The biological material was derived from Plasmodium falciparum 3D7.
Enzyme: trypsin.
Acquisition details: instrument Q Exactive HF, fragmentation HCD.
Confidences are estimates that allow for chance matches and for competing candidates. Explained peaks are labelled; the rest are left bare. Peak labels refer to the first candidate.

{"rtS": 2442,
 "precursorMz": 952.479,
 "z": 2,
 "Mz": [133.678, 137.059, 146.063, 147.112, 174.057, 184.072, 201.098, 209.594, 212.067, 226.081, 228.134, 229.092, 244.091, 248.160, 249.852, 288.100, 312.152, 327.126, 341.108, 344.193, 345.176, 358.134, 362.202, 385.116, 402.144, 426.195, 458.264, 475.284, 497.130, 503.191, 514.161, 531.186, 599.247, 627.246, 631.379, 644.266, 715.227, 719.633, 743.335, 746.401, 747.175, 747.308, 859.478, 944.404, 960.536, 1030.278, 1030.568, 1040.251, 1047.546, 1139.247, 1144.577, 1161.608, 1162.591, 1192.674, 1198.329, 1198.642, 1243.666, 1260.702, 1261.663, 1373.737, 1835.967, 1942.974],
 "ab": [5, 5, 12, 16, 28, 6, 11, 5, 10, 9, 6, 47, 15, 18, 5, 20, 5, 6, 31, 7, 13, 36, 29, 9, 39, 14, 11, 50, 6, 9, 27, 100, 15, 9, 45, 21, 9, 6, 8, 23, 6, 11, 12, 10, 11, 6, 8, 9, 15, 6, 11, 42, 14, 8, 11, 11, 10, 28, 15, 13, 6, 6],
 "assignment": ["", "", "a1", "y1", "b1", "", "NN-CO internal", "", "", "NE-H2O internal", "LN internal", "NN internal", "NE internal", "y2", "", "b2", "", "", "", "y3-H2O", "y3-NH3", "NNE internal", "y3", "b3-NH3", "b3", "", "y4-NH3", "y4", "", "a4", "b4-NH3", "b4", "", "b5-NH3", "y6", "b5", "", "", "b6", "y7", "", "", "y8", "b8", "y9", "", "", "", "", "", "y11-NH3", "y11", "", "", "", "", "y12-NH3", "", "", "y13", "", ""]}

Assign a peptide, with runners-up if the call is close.
[Acetyl]-MNNEIVNSTIDGVLNTK
Est. probability: 99%